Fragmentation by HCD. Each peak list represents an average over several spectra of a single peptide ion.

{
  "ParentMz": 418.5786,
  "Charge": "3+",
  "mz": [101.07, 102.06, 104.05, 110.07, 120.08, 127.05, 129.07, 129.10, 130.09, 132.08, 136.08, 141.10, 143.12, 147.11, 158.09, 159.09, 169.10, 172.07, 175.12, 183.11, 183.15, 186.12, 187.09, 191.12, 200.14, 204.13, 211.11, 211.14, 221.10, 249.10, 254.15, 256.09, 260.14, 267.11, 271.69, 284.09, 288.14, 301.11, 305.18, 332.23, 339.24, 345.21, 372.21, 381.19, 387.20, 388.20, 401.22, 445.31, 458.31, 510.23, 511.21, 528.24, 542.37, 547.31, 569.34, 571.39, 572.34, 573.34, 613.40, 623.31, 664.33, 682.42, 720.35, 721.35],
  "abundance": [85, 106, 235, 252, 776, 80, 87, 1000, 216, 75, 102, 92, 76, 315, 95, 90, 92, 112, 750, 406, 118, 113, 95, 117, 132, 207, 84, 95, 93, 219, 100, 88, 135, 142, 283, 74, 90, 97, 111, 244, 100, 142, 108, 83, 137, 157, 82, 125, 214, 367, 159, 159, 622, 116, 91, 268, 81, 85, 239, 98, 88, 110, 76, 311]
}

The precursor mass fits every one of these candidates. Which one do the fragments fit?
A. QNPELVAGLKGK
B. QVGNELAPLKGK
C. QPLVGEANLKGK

B: QVGNELAPLKGK. Matched b and y ions: 4 for A, 8 for B and 4 for C.

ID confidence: firm
Peaks accounted for: 147.11: y1, 204.13: y2, 332.23: y3, 445.31: y4, 542.37: y5, 271.69: y5++, 613.40: y6, 528.24: b5, 129.10: y1-H2O, 130.09: y1-NH3, 186.12: y2-H2O, 211.11: b2-NH3, 381.19: b4-H2O, 510.23: b5-H2O, 511.21: b5-NH3, 623.31: b6-H2O, 101.07: a1, 200.14: a2, 301.11: int. GNE, 339.24: int. PLK, 102.06: imm(E)